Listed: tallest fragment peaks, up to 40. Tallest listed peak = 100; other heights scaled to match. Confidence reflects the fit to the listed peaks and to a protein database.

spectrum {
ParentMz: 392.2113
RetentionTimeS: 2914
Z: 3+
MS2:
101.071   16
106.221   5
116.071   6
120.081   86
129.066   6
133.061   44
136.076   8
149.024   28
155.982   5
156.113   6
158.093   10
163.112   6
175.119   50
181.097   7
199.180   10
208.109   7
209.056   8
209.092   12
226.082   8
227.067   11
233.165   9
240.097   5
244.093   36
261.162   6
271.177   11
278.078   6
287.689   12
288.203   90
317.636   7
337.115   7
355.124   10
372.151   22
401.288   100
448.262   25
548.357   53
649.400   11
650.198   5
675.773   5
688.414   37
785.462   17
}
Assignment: DQQPGTFLLR
P(correct): 99%
PTMs: none
Precursor error: -1.8 ppm
Intensity explained: 70%
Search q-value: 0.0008
Taxon: Homo sapiens
Precursor neutral mass: 1173.612 Da
Annotation: 401.288: y3; 288.203: y2; 120.081: imm. F; 548.357: y4; 175.119: y1; 688.414: y6-H2O; 244.093: b2; 372.151: b3; 785.462: y7-H2O; 101.071: imm. Q; 649.400: y5; 271.177: y2-NH3; 227.067: b2-NH3; 355.124: b3-NH3; 158.093: y1-NH3; 226.082: b2-H2O

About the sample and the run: The digesting enzyme was trypsin. The spectra come from Q Exactive, and fragmentation was by HCD.